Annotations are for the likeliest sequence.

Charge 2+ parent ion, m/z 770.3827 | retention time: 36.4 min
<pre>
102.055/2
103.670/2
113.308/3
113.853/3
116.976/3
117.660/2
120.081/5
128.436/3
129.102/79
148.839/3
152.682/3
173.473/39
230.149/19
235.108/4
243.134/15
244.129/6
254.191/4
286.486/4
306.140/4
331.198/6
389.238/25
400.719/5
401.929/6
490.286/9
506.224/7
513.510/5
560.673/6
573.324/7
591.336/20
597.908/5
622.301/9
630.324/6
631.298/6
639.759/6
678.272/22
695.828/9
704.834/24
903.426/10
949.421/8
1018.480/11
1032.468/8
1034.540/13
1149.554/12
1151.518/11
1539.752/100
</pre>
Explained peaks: 1539.752 -> precursor; 389.238 -> y3; 704.834 -> b13++; 678.272 -> b6; 591.336 -> y5; 243.134 -> y2-H2O; 1034.540 -> y10; 1149.554 -> y11; 1151.518 -> b11; 490.286 -> y4; 695.828 -> b13-H2O++; 1032.468 -> b10-H2O; 949.421 -> b9; 506.224 -> b4; 573.324 -> y5-H2O; 331.198 -> internal TTK; 630.324 -> y12-H2O++; 631.298 -> b12-H2O++; 120.081 -> imm(F); 235.108 -> a2; 102.055 -> imm(E)
Sequence: FDKDGDGTITTKEL 99%
Modified residues: none
Elemental formula: C66H106N16O26
Mass error: +2.9 ppm
Explained intensity: 57%
Bonds covered: 7 of 13
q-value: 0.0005
Protein: Calmodulin-1 (CALM1, P0DP23)
Stretches of unproven order: F1-K3, G5-D6, G7-I9, K12-E13

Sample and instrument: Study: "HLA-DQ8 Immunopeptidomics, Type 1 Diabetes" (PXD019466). The sample under study is from Homo sapiens. Sample conditions: material: B lymphoblastoid cells (EBV-transformed), HLA-DQ8 immunopurified peptides; extract: anti-HLA-DQ immunoaffinity, acid elution. Which protease was used? None; the peptides were measured undigested. Acquisition was done on Orbitrap Fusion.